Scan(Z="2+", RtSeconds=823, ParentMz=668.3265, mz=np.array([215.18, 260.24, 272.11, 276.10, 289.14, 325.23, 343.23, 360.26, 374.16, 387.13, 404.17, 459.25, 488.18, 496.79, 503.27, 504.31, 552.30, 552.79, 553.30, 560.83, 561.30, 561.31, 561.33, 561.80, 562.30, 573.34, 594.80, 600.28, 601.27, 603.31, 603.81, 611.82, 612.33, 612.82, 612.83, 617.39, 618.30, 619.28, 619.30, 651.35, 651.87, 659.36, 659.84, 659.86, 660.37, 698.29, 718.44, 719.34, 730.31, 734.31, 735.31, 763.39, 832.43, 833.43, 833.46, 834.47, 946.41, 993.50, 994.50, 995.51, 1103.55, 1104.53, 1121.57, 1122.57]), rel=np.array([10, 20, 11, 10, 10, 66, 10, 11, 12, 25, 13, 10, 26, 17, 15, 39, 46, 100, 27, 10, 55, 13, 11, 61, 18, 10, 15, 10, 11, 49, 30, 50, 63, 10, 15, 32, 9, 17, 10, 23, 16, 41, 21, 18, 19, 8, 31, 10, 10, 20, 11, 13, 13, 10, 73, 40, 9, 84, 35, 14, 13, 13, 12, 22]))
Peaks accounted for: 215.18 b2, 260.24 y2, 325.23 b3-H2O, 343.23 b3, 503.27 b4, 504.31 y4, 561.30 y9 2+, 600.28 b5-H2O, 601.27 b5-NH3, 611.82 y10 2+, 617.39 y5, 659.36 p-H2O 2+, 718.44 y6, 832.43 b7, 833.46 y7, 834.47 y7 isotope, 993.50 y8, 994.50 y8 isotope, 1103.55 y9-H2O, 1104.53 y9-NH3, 1121.57 y9
Assignment: LTQC[Carbamidomethyl]DTLEDLK
Confidence: 99%
Other possibilities: n/a
Mods: carbamidomethylation on C4 | Monoisotopic mass: 1334.6388 Da | Precursor mass error: -0.3 ppm | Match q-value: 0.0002 | Protein match: V-type proton ATPase subunit d (VMA6, P32366) | Location: 33-43 | Protein's organism: Saccharomyces cerevisiae | Measured neutral mass: 1334.638 Da | Order not shown by the fragments: E8-D9, L10-K11

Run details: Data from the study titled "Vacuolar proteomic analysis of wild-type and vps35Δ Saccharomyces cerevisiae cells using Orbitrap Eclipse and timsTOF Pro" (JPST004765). In terms of species, the sample is from Saccharomyces cerevisiae. Recorded for this sample: strain: BY4741; material: isolated vacuoles; genotype: wild type; time: stationary phase. Enzyme used for proteolysis: trypsin. Fragment tolerance: 0.5 m/z.